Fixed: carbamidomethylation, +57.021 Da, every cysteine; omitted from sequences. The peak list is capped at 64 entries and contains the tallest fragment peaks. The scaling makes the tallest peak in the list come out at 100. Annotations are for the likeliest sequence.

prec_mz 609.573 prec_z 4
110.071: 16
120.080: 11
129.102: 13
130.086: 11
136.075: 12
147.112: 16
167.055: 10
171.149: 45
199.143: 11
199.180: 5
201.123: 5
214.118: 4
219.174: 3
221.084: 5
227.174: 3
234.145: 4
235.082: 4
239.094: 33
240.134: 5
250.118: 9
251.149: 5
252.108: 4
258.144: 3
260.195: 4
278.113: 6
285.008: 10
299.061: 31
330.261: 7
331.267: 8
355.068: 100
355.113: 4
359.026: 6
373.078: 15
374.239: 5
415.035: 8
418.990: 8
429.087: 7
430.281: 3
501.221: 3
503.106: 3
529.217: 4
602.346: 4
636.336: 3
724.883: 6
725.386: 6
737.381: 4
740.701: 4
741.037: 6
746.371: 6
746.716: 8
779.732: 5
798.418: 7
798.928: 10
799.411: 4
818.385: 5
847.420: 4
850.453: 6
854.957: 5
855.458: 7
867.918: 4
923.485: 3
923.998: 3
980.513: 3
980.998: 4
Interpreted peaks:
m/z 147.112: y1 +K
m/z 260.195: y2 +I
m/z 374.239: y3 +N
m/z 602.346: y5 +VE
m/z 724.883: y12(2+)
m/z 798.418: y13(2+) +F
m/z 854.957: y14(2+) +L
m/z 923.485: y15(2+) +H
m/z 980.513: y16(2+) +N
m/z 746.371: y18(3+) +NY
m/z 199.143: b2 +VV
m/z 129.102: y1-H2O
m/z 130.086: y1-NH3
m/z 171.149: a2
m/z 110.071: imm. H
m/z 120.080: imm. F
m/z 136.075: imm. Y
m/z 725.386: y12(2+) 13C
m/z 855.458: y14(2+) 13C
Potential peptides:
1) VVNYNHLFPTRYTLDVENIK, probability 99%
Mods: none | Molecular formula: C112H171N29O32 | Share of listed intensity explained: 33% | Bonds covered: 10 of 19 | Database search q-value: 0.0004 | Measured neutral mass: 2434.263 Da

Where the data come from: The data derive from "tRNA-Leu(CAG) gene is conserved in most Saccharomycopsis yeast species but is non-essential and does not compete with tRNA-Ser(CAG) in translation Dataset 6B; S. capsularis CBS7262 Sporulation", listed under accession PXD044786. In terms of species, the sample is from Saccharomycopsis capsularis. Peptides were produced with trypsin as the protease. Instrument used: Q Exactive. Fragmentation used: HCD.